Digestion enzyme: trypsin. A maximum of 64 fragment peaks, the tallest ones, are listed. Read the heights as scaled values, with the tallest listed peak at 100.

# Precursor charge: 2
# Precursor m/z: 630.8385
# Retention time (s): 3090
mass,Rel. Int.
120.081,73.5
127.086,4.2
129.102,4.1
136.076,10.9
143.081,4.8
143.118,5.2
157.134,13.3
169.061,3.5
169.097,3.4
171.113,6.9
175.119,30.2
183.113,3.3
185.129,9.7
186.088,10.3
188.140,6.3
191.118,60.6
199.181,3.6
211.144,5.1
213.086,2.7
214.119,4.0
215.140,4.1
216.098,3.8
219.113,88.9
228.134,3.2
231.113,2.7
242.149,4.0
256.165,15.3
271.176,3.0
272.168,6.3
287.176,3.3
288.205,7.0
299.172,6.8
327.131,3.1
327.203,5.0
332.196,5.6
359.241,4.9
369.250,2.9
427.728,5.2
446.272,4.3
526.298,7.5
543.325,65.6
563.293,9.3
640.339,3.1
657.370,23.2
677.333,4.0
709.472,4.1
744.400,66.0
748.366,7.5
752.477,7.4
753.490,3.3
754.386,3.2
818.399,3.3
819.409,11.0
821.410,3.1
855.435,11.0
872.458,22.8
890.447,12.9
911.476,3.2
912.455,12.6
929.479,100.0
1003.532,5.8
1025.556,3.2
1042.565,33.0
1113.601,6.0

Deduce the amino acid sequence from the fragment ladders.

Charge 2+ and m/z 630.8385 put the neutral mass of the precursor at 1259.662 Da.

Stepping through the y ions from the C-terminus, beginning from water plus a proton (19.018):
y1 175.119: +156.101 = R
y2 288.205: +113.086 = L/I
y3 359.241: +71.036 = A
y4 446.272: +87.031 = S
y5 543.325: +97.053 = P
y6 657.370: +114.045 = N
y7 744.400: +87.030 = S
y8 872.458: +128.058 = Q
y9 929.479: +57.021 = G
y10 1042.565: +113.086 = L/I
y11 1113.601: +71.036 = A
Mass difference, last y ion to MH+: 147.07 = F

b ladder, read from the N-terminal end, beginning with a proton (1.007):
b2 219.113: +218.106 = a gap that may be A + F (this step gives no order)
b3 332.196: +113.083 = L/I

Match: FALGQSNPSALR, calculated mass 1259.662 Da. The steps do not tell L from I, so the letters chosen there are not shown by the ladders.

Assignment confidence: almost certain
Identified fragments: Imm-F = 120.081, int LG-CO = 143.118, int AL-CO = 157.134, int LG = 171.113, y1+ = 175.119, int AL = 185.129, int GQ = 186.088, a2+ = 191.118, int QS = 216.098, b2+ = 219.113, int ALG = 242.149, y2-NH3+ = 271.176, y2+ = 288.205, int LGQ = 299.172, b3+ = 332.196, y3+ = 359.241, y8-H2O++ = 427.728, y4+ = 446.272, y5-NH3+ = 526.298, y5+ = 543.325, y6-NH3+ = 640.339, y6+ = 657.370, y7+ = 744.400, y8-NH3+ = 855.435, y8+ = 872.458, y9-H2O+ = 911.476, y9-NH3+ = 912.455, y9+ = 929.479, y10+ = 1042.565, y11+ = 1113.601
Likely interfering peptide: AAILAAANPAYGR (2+, m/z 629.85): b2+ = 143.081, b3+ = 256.165, b4+ = 369.250, y5+ = 563.293, y6+ = 677.333, y8+ = 819.409, y9+ = 890.447, y10+ = 1003.532